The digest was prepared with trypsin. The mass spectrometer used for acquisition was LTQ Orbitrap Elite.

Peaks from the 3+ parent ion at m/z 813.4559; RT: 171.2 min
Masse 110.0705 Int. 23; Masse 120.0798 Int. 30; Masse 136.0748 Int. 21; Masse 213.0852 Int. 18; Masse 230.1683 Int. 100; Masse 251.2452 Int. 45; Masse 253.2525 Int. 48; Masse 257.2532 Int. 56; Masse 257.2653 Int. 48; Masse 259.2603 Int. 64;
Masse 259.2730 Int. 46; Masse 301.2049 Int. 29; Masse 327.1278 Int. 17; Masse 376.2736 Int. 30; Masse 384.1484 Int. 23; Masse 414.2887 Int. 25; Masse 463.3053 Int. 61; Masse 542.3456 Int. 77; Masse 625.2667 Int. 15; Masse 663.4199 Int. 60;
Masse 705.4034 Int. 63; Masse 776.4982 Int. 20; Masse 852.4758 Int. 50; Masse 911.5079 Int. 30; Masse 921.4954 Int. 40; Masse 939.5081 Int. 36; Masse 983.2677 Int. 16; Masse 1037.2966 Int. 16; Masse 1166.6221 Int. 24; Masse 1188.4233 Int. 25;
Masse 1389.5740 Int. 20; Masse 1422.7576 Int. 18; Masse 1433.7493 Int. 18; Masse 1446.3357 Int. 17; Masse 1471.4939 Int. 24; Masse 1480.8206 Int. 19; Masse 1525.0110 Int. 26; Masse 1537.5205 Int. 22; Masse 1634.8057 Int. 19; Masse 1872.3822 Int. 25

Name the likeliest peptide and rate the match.
(tmt)-ALQYFSINPDNGLITVSK(tmt)
Conf.: very high, 99%

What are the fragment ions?
376.2736 y1
463.3053 y2
663.4199 y4
776.4982 y5
301.2049 b1
414.2887 b2
542.3456 b3
705.4034 b4
852.4758 b5
939.5081 b6
1166.6221 b8
921.4954 b6-H2O
911.5079 a6
213.0852 PD internal
327.1278 NPD internal
384.1484 PDNG internal
120.0798 immonium F
136.0748 immonium Y
230.1683 cleaved tag

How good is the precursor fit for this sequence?
The error is -6.7 ppm relative to the theoretical m/z of 813.4614.